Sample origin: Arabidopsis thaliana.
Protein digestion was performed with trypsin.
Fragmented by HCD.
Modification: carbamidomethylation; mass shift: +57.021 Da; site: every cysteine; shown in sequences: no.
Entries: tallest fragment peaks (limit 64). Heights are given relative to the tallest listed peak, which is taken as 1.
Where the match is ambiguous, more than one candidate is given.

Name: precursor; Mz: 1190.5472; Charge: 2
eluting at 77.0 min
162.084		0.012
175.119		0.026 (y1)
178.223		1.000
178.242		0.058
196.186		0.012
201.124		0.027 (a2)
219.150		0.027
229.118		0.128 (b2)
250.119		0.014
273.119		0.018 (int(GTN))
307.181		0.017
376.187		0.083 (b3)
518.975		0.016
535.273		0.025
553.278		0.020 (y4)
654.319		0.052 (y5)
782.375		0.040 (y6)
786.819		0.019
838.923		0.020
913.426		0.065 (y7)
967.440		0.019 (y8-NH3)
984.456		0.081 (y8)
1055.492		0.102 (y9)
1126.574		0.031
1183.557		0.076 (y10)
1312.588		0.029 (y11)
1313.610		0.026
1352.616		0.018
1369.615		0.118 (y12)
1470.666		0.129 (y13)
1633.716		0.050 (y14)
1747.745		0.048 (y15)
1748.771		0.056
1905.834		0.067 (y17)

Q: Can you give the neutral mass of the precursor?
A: Neutral mass = 2 × (m/z − 1.00728) = 2379.080 Da.

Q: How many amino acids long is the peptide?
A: 21 residues in total.

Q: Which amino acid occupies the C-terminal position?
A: It is arginine (R).

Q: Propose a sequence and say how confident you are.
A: VEFVGTNYTGEQAAMQTNTYR [0.99]

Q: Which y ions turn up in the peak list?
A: y1, y4, y5, y6, y7, y8, y9, y10, y11, y12, y13, y14, y15 and y17.

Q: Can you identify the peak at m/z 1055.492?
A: m/z 1055.492 is labelled y9, which refers to the last 9 residues (AAMQTNTYR), charge 1+.

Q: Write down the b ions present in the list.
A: b2 and b3.

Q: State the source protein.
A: (thale cress) hypothetical protein (At3g13940, A0A7G2EPU5), residues 114 to 134; the same sequence is also encoded elsewhere (other genes: 2).